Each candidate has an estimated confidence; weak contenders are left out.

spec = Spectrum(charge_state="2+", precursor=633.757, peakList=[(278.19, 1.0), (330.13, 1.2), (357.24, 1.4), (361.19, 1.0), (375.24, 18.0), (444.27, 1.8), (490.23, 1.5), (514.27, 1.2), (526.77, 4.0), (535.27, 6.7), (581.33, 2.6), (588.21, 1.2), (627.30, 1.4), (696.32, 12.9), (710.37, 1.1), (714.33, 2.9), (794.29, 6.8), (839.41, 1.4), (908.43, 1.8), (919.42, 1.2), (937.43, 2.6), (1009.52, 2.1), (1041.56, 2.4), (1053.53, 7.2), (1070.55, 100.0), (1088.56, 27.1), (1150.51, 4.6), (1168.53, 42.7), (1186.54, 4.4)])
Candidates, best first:
1) R[Label:13C(6)]S[Phospho]EEHS[Phospho]PPR[Label:13C(6)] (prob. 90%)
Share of listed intensity explained: 15%
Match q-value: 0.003
Source protein: RNA-binding protein 12B (RBM12B, Q8IXT5)
Residues: 249-257
Protein's organism: Homo sapiens
Neutral mass: 1265.499 Da
Order taken from the database: R1-S2, H5-S6, P8-R9
Fragment assignments: y(3) at 375.24; b(6)-H3PO4 at 794.29; y(5)-H3PO4 at 581.33; y(4)-H3PO4 at 444.27; b(4)-H3PO4 at 490.23; y(7)-H3PO4 at 839.41; y(3)-H2O at 357.24; b(5)-H3PO4 at 627.30; b(4) at 588.21; b(2) at 330.13; y(6)-H3PO4 at 710.37; y(2) at 278.19; b(3)-H3PO4 at 361.19

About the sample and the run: Source organism: Homo sapiens. For digestion, trypsin was used. Instrument: Q Exactive HF-X. Multiply charged fragments may be listed at their singly charged m/z, since the data were charge-deconvoluted.